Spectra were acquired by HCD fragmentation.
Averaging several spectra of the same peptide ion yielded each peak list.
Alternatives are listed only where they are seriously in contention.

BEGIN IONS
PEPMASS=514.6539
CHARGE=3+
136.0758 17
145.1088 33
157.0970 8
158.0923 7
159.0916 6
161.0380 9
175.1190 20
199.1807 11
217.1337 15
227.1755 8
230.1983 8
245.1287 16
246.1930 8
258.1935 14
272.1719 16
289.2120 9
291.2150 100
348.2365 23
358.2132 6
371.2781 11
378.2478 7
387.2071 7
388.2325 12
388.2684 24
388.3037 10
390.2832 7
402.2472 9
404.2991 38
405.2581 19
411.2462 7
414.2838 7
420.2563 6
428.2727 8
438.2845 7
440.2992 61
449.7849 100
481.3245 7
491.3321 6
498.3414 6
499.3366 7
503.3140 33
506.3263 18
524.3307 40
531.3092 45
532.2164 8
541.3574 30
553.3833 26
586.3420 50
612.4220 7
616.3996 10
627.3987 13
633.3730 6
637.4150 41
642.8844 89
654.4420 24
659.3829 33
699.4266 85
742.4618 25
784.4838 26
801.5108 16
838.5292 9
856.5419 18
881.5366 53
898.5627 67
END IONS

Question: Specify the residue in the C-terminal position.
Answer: Arginine, symbol R.

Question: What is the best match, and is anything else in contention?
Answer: (+144.10)-LLC(+57.02)IPFIIRPR - 99%

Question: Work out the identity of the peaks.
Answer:
449.78 y7++
642.88 y10++
898.56 y7+
881.54 y7-NH3+
586.34 y9++
531.31 b3+
637.42 y5-NH3+
524.33 y4-NH3+
145.11 whole tag
503.31 a3+
541.36 y4+
784.48 y6-NH3+
654.44 y5+
175.12 y1+
506.33 y8++
272.17 y2+
801.51 y6+
245.13 internal PF
217.13 internal PF-CO
258.19 b1+
627.40 internal PFIIR
371.28 b2+
199.18 internal II-CO
227.18 internal II
230.20 a1+
428.27 y3+
387.21 internal LC(+57.02)I
411.25 y3-NH3+
158.09 y1-NH3+
358.21 internal IPF

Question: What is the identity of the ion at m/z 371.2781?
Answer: m/z 371.2781 is identified as b2+, representing the first 2 residues (LL), charge 1+.

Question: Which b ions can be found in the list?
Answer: b1, b2 and b3.

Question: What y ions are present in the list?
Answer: y1, y2, y3, y4, y5, y6, y7, y8, y9 and y10.